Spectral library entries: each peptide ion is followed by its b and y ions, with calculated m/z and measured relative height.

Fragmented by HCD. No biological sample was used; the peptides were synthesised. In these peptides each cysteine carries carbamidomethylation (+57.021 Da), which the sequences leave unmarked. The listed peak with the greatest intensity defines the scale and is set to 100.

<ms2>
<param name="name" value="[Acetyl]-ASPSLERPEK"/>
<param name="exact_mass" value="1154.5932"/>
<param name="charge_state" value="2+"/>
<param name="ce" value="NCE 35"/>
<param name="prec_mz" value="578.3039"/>
<mzs>147.113 201.087 276.155 298.140 373.208 385.172 386.222 429.738 478.264 521.780 529.309 658.352 771.436 783.400 858.468 955.521 1009.495 1042.553</mzs>
<intensities>10 11 2 1 14 2 3 9 100 20 18 30 35 3 81 41 2 3</intensities>
<annotation>"y1" "b2" "y2" "b3" "y3" "b4" "y6 2+" "y7 2+" "y8 2+" "y9 2+" "y4" "y5" "y6" "b7" "y7" "y8" "b9" "y9"</annotation>
</ms2>

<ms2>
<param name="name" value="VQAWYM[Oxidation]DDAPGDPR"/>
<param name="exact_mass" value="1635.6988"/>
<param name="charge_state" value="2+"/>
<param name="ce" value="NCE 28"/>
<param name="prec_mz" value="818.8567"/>
<mzs>175.119 228.134 272.172 299.171 485.251 541.273 576.735 612.310 727.337 842.364 910.376 989.399 1096.440 1152.463 1338.542 1409.579</mzs>
<intensities>4 20 100 20 4 12 2 8 4 5 2 6 3 10 6 8</intensities>
<annotation>"y1" "b2" "y2" "b3" "b4" "y5" "y10 2+" "y6" "y7" "y8" "b7" "y9" "b9" "y10" "y11" "y12"</annotation>
</ms2>

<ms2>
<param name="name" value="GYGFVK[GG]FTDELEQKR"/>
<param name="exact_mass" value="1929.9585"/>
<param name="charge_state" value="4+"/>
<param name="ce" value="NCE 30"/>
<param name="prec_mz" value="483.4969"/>
<mzs>175.119 216.140 221.092 278.114 280.661 303.214 337.203 401.725 425.182 431.272 459.238 469.912 502.935 509.762 524.250 551.958 560.315 570.965 583.296 673.399 704.365 753.899 766.388 802.442 917.469 1018.516 1165.585</mzs>
<intensities>13 2 28 15 2 8 17 23 4 17 31 15 32 67 3 21 40 20 100 23 67 44 4 14 22 14 11</intensities>
<annotation>"y1" "y3 2+" "b2" "b3" "y4 2+" "y2" "y5 2+" "y6 2+" "b4" "y3" "y7 2+" "y10 3+" "y11 3+" "y8 2+" "b5" "y12 3+" "y4" "y13 3+" "y9 2+" "y5" "y10 2+" "y11 2+" "b6" "y6" "y7" "y8" "y9"</annotation>
</ms2>

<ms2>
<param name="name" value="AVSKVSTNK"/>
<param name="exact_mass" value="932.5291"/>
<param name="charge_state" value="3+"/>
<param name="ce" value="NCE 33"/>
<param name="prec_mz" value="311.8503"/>
<mzs>147.113 171.113 258.145 261.156 338.703 362.203 382.219 449.235 548.304 676.399 763.431</mzs>
<intensities>41 27 4 66 11 40 10 96 100 10 14</intensities>
<annotation>"y1" "b2" "b3" "y2" "y6 2+" "y3" "y7 2+" "y4" "y5" "y6" "y7"</annotation>
</ms2>

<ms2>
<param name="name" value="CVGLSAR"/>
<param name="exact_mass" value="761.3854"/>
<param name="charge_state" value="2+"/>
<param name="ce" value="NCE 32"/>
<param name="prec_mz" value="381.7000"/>
<mzs>175.119 246.156 260.106 317.128 333.188 446.272 503.294 602.362</mzs>
<intensities>16 3 6 5 13 6 100 12</intensities>
<annotation>"y1" "y2" "b2" "b3" "y3" "y4" "y5" "y6"</annotation>
</ms2>

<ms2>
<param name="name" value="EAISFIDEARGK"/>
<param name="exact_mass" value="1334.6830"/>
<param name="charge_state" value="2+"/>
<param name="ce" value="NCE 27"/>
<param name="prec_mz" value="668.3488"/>
<mzs>201.087 204.134 314.171 360.235 401.203 431.272 468.251 511.767 548.271 560.315 568.309 603.828 661.356 675.342 776.383 788.426 935.495 1022.527 1132.563 1135.611 1189.585</mzs>
<intensities>38 3 16 4 10 10 7 35 7 21 39 13 3 58 4 60 48 100 3 13 2</intensities>
<annotation>"b2" "y2" "b3" "y3" "b4" "y4" "y8 2+" "y9 2+" "b5" "y5" "y10 2+" "y11 2+" "b6" "y6" "b7" "y7" "y8" "y9" "b10" "y10" "b11"</annotation>
</ms2>

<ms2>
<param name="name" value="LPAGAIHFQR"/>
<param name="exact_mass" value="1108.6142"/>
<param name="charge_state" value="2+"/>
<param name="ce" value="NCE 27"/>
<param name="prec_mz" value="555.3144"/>
<mzs>175.119 211.144 282.181 303.178 339.203 410.240 414.727 450.246 498.772 523.324 587.305 660.383 700.389 771.426 828.448 899.485 996.537</mzs>
<intensities>2 7 3 2 1 6 6 14 100 3 13 2 7 3 11 19 4</intensities>
<annotation>"y1" "b2" "b3" "y2" "b4" "b5" "y7 2+" "y3" "y9 2+" "b6" "y4" "b7" "y5" "y6" "y7" "y8" "y9"</annotation>
</ms2>

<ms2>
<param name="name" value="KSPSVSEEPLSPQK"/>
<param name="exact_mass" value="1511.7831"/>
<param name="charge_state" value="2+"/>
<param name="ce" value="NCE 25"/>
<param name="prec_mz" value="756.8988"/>
<mzs>147.113 216.134 372.224 459.256 499.287 586.320 600.809 649.335 669.393 683.846 692.851 715.362 798.436 844.405 927.478 1014.510 1054.542 1113.579 1141.573 1200.611 1297.663 1366.685 1384.695</mzs>
<intensities>4 12 33 10 9 1 1 100 23 5 41 5 9 13 5 28 7 10 23 6 35 5 15</intensities>
<annotation>"y1" "b2" "y3" "y4" "b5" "b6" "y11 2+" "y12 2+" "y6" "b13 2+" "y13 2+" "b7" "y7" "b8" "y8" "y9" "b10" "y10" "b11" "y11" "y12" "b13" "y13"</annotation>
</ms2>

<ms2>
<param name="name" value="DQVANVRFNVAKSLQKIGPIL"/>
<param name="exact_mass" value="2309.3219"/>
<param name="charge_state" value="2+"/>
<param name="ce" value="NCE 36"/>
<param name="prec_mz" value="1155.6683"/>
<mzs>244.093 245.186 342.239 343.161 399.260 414.198 512.344 528.241 627.310 640.439 715.381 768.498 771.923 783.411 835.952 900.000 930.479 956.542 968.614 985.053 1033.579 1044.522 1090.121 1098.155 1143.591 1214.628 1342.723 1429.755</mzs>
<intensities>100 10 30 44 19 15 8 7 7 30 34 5 15 16 14 62 11 78 7 45 11 22 26 15 36 51 25 7</intensities>
<annotation>"b2" "y2" "y3" "b3" "y4" "b4" "y5" "b5" "b6" "y6" "b13 2+" "y7" "b14 2+" "b7" "b15 2+" "b16 2+" "b8" "b17 2+" "y9" "b18 2+" "b19 2+" "b9" "b20 2+" "y20 2+" "b10" "b11" "b12" "b13"</annotation>
</ms2>

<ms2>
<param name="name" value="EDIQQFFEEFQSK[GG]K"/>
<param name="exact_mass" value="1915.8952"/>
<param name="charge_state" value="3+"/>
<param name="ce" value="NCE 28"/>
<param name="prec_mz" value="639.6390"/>
<mzs>147.113 245.077 302.674 358.161 376.208 389.251 440.730 476.283 486.219 505.251 578.785 604.341 614.278 652.320 716.349 751.410 761.346 780.378 836.920 880.452 894.434 908.415 1009.495 1037.457 1156.563 1166.500 1303.632</mzs>
<intensities>7 42 9 18 25 21 6 92 17 12 44 80 35 46 48 100 50 46 23 70 13 18 64 16 27 16 10</intensities>
<annotation>"y1" "b2" "y4 2+" "b3" "y5 2+" "y2" "y6 2+" "y3" "b4" "y7 2+" "y8 2+" "y4" "b5" "y9 2+" "y10 2+" "y5" "b6" "y11 2+" "y12 2+" "y6" "y13 2+" "b7" "y7" "b8" "y8" "b9" "y9"</annotation>
</ms2>